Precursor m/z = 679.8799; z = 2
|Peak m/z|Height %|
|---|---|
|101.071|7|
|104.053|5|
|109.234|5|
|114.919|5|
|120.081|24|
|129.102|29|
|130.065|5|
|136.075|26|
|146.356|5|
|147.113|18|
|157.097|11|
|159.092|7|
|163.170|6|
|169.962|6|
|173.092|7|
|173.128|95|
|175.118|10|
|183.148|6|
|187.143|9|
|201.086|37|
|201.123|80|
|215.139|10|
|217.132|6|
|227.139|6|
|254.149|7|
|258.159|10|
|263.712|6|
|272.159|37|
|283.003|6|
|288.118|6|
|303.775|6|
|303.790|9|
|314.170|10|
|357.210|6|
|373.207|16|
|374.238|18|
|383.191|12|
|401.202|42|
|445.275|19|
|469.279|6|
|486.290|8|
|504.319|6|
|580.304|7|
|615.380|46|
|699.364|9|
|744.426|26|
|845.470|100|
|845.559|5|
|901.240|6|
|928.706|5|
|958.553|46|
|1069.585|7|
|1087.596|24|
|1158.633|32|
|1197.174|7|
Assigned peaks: 129.102 = y1-18, 147.113 = y1, 173.092 = int. AE-28, 173.128 = a2, 187.143 = int. IT-28, 201.086 = int. AE, 201.123 = b2, 215.139 = int. IT, 254.149 = b3-18, 272.159 = b3, 288.118 = int. TEG, 314.170 = int. LAE, 357.210 = y3-17, 373.207 = a4, 374.238 = y3, 383.191 = b4-18, 401.202 = b4, 445.275 = y4, 615.380 = y6, 744.426 = y7, 845.470 = y8, 958.553 = y9, 1069.585 = y10-18, 1087.596 = y10, 1158.633 = y11
Peptide matches:
  SLAEITEGLANLK 99%
Mass error: -0.0 ppm
From protein: E3 ubiquitin-protein ligase XIAP-like (LOC116293821, A0A6P8HN91)
Measured neutral mass: 1357.745 Da

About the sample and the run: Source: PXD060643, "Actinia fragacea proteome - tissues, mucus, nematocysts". The sample was sourced from Actinia fragacea. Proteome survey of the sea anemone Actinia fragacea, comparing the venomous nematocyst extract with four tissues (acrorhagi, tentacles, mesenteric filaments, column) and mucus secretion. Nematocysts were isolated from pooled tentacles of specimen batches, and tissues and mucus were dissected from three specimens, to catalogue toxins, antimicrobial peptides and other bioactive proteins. Cleaved with trypsin. Instrument of acquisition: Q Exactive HF.